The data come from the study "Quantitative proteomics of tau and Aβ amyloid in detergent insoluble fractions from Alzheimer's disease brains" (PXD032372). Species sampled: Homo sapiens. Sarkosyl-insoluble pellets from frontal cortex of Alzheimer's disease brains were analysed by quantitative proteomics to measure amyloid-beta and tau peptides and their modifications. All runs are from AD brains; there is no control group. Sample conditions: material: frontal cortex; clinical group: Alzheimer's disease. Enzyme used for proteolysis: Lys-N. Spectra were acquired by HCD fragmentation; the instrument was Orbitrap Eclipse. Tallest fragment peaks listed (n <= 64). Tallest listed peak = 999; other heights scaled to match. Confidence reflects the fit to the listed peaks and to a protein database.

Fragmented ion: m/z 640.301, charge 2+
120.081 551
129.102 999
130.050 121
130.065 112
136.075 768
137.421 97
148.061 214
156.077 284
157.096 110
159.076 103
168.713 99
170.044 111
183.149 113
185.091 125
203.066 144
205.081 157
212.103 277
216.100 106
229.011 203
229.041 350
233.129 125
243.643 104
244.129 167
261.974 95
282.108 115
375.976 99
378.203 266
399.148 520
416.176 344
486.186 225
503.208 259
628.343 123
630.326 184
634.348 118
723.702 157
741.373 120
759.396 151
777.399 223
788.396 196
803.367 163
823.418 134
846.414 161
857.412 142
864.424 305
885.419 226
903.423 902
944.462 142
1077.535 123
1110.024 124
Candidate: KDISWFSPNGE (0.99)
Mods: none
Molecular formula: C58H82N14O19
Theoretical neutral mass: 1278.5881 Da
Bonds covered: 6 of 10
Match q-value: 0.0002
Organism: Homo sapiens
Observed mass: 1278.587 Da
Residues whose order the peaks leave open: K1-D2, I3-W5, P8-N9
Peaks accounted for: 148.06 y1 | 205.08 y2 | 416.18 y4 | 503.21 y5 | 244.13 b2 | 630.33 b5 | 777.40 b6 | 864.42 b7 | 130.05 y1-H2O | 399.15 y4-NH3 | 486.19 y5-NH3 | 846.41 b7-H2O | 944.46 b8-NH3 | 120.08 immonium F